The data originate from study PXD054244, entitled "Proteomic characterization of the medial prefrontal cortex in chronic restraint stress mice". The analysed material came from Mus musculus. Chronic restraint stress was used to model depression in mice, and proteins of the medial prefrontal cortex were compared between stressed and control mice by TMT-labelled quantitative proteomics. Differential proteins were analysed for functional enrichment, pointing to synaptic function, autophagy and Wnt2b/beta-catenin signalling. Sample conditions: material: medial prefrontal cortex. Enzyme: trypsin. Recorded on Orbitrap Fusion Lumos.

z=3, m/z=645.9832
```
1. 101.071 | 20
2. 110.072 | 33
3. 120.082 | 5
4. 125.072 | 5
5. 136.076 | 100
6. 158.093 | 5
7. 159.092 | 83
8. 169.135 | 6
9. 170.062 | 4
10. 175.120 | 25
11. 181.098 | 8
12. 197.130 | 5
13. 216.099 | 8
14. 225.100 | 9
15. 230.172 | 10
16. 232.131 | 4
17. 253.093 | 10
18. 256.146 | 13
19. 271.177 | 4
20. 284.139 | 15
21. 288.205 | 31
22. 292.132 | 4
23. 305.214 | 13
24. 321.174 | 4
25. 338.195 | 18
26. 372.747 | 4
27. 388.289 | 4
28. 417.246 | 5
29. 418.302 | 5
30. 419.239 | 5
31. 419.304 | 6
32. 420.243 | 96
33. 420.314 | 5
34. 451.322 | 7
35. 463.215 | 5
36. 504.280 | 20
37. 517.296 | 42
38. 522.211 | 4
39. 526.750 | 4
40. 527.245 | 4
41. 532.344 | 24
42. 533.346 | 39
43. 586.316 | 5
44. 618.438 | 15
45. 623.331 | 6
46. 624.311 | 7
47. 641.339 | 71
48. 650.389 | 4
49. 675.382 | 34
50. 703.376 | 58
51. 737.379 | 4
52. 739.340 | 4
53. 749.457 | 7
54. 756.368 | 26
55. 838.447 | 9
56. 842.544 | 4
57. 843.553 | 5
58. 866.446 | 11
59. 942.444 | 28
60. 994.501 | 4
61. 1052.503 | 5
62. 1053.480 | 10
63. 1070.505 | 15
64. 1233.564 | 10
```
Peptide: (+304.21)-DPWYQWDHSELR
Confidence: 99%
Theoretical neutral mass: 1934.9236 Da | Precursor error: +2.2 ppm | Neutral mass: 1934.928 Da
Peaks accounted for: Y immonium (136.08); b1 (420.24); W immonium (159.09); y5 (641.34); b3 (703.38); b2 (517.30); a3 (675.38); H immonium (110.07); y2 (288.21); y7 (942.44); y6 (756.37); y1 (175.12); y4 (504.28); Q immonium (101.07); y8 (1070.51); int(PW) (284.14); cleaved tag (305.21); int(PW-CO) (256.15); b4 (866.45); y8-NH3 (1053.48); y9 (1233.56); int(DH) (253.09); int(HS) (225.10); a4 (838.45); y5-NH3 (624.31); y5-H2O (623.33); y7-NH3^2 (463.22); y1-NH3 (158.09); y8-H2O (1052.50); y3 (417.25); int(YQ) (292.13); y2-NH3 (271.18); y5^2 (321.17); y8-NH3^2 (527.25); b5 (994.50); y8-H2O^2 (526.75); y6-NH3 (739.34)